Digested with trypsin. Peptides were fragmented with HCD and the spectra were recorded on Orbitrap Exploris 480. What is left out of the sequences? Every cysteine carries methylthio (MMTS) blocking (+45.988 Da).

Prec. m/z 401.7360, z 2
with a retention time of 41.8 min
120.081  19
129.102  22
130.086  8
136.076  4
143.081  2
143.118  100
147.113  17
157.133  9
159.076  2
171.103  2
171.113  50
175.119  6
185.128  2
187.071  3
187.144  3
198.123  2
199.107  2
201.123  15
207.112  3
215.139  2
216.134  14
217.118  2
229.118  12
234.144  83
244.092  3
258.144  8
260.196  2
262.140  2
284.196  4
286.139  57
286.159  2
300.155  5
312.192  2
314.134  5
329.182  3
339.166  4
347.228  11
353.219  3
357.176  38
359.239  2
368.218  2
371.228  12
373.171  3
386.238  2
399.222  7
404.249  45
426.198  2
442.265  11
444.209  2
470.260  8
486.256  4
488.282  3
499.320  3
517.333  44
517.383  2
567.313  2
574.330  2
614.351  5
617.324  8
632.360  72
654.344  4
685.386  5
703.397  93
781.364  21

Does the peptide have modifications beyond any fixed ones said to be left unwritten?
Nope.

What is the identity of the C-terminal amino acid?
K, that is, lysine.

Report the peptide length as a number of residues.
Peptide length = 8 residues.

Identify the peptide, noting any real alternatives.
VADLGISK
Chance of being right: 99%

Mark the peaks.
129.102 is y1-H2O+; 130.086 is y1-NH3+; 143.118 is a2+; 147.113 is y1+; 159.076 is int(AD-CO); 171.113 is b2+; 187.071 is int(AD); 201.123 is int(IS); 216.134 is y2-H2O+; 217.118 is y2-NH3+; 229.118 is int(DL); 234.144 is y2+; 258.144 is a3+; 284.196 is int(LGI); 286.139 is b3+; 300.155 is int(ADL); 347.228 is y3+; 357.176 is int(ADLG); 371.228 is a4+; 386.238 is y4-H2O+; 399.222 is b4+; 404.249 is y4+; 499.320 is y5-H2O+; 517.333 is y5+; 614.351 is y6-H2O+; 632.360 is y6+; 685.386 is y7-H2O+; 703.397 is y7+

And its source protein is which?
Protein kinase domain-containing protein (AXG93_4360s1330, A0A176W1D1), residues 708 to 715; number of other genes with the same peptide: 4.

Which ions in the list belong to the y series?
y1, y2, y3, y4, y5, y6 and y7.

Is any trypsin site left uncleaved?
Zero.